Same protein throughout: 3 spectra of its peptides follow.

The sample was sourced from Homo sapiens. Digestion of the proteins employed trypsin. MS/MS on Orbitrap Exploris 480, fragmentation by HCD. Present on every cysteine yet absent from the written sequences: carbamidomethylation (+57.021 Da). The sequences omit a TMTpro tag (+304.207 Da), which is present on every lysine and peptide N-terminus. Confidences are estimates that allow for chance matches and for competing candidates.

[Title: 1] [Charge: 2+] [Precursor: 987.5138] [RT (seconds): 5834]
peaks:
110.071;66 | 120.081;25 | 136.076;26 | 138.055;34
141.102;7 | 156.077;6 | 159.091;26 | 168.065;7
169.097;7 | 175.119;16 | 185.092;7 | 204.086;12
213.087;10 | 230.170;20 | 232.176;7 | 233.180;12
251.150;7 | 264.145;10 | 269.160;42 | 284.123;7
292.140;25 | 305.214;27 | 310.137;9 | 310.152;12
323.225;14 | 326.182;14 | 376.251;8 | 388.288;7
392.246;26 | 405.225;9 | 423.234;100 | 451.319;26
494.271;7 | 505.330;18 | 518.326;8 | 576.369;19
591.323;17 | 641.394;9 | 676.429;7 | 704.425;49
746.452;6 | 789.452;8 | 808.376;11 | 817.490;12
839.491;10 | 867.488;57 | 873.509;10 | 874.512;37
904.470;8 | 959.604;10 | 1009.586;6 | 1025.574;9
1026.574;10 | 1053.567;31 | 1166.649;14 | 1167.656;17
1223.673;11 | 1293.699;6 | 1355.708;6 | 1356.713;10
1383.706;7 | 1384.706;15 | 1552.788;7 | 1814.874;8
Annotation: 269.160 y2+ +HL; 326.182 y3+ +G; 423.234 y4+ +P; 494.271 y5+ +A; 591.323 y6+ +P; 808.376 y8+ +GC; 392.246 b1+ +S; 505.330 b2+ +I; 576.369 b3+ +A; 704.425 b4+ +Q; 867.488 b5+ +Y; 1053.567 b6+ +W; 1166.649 b7+ +L; 1223.673 b8+ +G; 1383.706 b9+ +C; 251.150 y2-H2O+; 405.225 y4-H2O+; 676.429 a4+; 839.491 a5+; 1025.574 a6+; 1355.708 a9+; 141.102 internal PA-CO; 169.097 internal PA; 292.140 internal PGH; 110.071 immonium H; 136.076 immonium Y; 159.091 immonium W; 305.214 cleaved tag; 1026.574 a6+ isotope; 1167.656 b7+ isotope; 1356.713 a9+ isotope
Match: SIAQYWLGCPAPGHL (prob. 99%)

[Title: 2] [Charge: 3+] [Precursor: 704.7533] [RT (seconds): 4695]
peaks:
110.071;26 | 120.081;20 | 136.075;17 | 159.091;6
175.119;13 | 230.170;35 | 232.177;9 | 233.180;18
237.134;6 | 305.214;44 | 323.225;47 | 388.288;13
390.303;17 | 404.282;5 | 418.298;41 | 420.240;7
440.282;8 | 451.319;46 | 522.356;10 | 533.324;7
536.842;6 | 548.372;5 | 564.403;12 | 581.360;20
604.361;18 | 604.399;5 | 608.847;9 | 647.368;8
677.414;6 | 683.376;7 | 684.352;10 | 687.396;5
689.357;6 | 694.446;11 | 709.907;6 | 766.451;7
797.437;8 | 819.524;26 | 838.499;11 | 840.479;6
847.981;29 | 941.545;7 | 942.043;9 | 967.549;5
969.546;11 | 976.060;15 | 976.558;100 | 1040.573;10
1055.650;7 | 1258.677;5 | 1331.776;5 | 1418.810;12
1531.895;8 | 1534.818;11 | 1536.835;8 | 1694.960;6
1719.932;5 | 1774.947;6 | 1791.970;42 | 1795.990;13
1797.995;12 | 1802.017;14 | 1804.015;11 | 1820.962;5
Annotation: 451.319 y1+ +K; 522.356 y2+ +A; 819.524 y5+ +PSL; 536.842 y7++ +PR; 1331.776 y10+ +GMA; 1418.810 y11+ +S; 709.907 y11++; 1531.895 y12+ +I; 766.451 y12++; 1694.960 y13+ +Y; 847.981 y13++; 418.298 b1+ +I; 581.360 b2+ +Y; 694.446 b3+ +I; 838.499 b5+ +SG; 969.546 b6+ +M; 1040.573 b7+ +A; 647.368 b9++ +PR; 1055.650 y7-NH3+; 390.303 a1+; 941.545 a6+; 136.075 immonium Y; 305.214 cleaved tag
Match: IYISGMAPRPSLAK (prob. 99%)

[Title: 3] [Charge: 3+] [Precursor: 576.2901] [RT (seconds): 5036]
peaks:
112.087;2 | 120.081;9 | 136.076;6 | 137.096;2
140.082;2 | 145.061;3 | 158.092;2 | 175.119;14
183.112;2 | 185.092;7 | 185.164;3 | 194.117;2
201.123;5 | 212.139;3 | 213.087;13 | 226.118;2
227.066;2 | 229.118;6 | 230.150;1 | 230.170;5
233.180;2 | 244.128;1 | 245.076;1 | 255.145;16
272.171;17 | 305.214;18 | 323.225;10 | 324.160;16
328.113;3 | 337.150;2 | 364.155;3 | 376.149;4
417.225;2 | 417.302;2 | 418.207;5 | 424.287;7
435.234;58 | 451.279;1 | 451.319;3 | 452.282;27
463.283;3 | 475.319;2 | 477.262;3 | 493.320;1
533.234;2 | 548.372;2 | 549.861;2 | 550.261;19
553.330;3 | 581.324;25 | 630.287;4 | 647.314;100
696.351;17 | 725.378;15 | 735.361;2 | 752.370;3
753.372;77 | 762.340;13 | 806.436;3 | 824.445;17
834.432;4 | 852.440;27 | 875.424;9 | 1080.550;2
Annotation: 175.119 y1+ +R; 272.171 y2+ +P; 435.234 y3+ +Y; 550.261 y4+ +D; 647.314 y5+ +P; 324.160 y5++; 762.340 y6+ +D; 875.424 y7+ +L; 452.282 b1+ +F; 581.324 b2+ +E; 696.351 b3+ +D; 753.372 b4+ +G; 852.440 b5+ +V; 1080.550 b7+ +LD; 158.092 y1-NH3+; 255.145 y2-NH3+; 417.225 y3-H2O+; 418.207 y3-NH3+; 533.234 y4-NH3+; 630.287 y5-NH3+; 735.361 b4-H2O+; 834.432 b5-H2O+; 424.287 a1+; 553.330 a2+; 725.378 a4+; 824.445 a5+; 185.092 internal DP-CO; 201.123 internal LD-CO; 213.087 internal DP; 227.066 internal ED-H2O; 229.118 internal LD; 245.076 internal ED; 328.113 internal DPD; 376.149 internal PDY; 112.087 immonium R-NH3; 120.081 immonium F; 136.076 immonium Y; 305.214 cleaved tag
Match: FEDGVLDPDYPR (prob. 99%)

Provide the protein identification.
Vitronectin (VTN, P04004).

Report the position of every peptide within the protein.
FEDGVLDPDYPR (230-241), IYISGMAPRPSLAK (354-367), SIAQYWLGCPAPGHL (464-478).

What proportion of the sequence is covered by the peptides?
They cover 41 of 478 residues (9%).